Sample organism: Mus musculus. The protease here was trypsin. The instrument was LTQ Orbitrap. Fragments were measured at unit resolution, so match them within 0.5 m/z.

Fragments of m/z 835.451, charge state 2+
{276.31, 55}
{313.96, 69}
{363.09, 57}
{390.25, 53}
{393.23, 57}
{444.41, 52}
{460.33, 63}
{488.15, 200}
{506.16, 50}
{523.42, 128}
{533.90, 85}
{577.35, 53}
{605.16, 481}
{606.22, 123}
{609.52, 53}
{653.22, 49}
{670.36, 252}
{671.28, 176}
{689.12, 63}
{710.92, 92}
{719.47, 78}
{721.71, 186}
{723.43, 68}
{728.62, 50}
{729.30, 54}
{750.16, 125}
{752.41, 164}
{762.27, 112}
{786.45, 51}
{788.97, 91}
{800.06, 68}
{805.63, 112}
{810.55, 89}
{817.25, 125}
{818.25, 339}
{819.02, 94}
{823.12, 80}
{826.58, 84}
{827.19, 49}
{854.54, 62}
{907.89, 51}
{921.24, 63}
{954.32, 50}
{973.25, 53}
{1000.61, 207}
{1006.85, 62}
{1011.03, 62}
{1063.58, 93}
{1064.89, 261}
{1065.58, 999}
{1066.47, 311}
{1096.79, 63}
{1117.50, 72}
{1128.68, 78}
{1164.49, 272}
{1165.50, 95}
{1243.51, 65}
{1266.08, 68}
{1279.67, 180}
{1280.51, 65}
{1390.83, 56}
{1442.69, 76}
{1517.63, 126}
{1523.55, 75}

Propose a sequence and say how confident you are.
1) GVAYDVPNAIFLEQK[Label:13C(6)] - 99%

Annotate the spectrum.
1065.58: y9, 605.16: b6, 1066.47: y9 isotope, 1164.49: y10, 670.36: y5, 1000.61: b10, 488.15: b5-H2O, 721.71: y12++, 1279.67: y11, 523.42: y4, 1517.63: b14, 606.22: b6 isotope, 1165.50: y10 isotope, 826.58: p-H2O++, 1442.69: y12, 1243.51: b12-NH3, 1280.51: y11 isotope, 854.54: y7, 363.09: a4, 393.23: y3-NH3, 577.35: a6, 506.16: b5, 653.22: y5-NH3

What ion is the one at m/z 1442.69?
m/z 1442.69 is assigned as y12, that is, the last 12 residues (YDVPNAIFLEQK), charge 1+.

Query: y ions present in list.
y4, y5, y7, y9, y10, y11 and y12.

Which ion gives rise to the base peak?
The ion at m/z 1065.58 is y9, corresponding to the last 9 residues (PNAIFLEQK), charge 1+.

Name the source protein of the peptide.
Lanosterol 14-alpha demethylase (Cyp51a1, Q8K0C4), residues 142 to 156.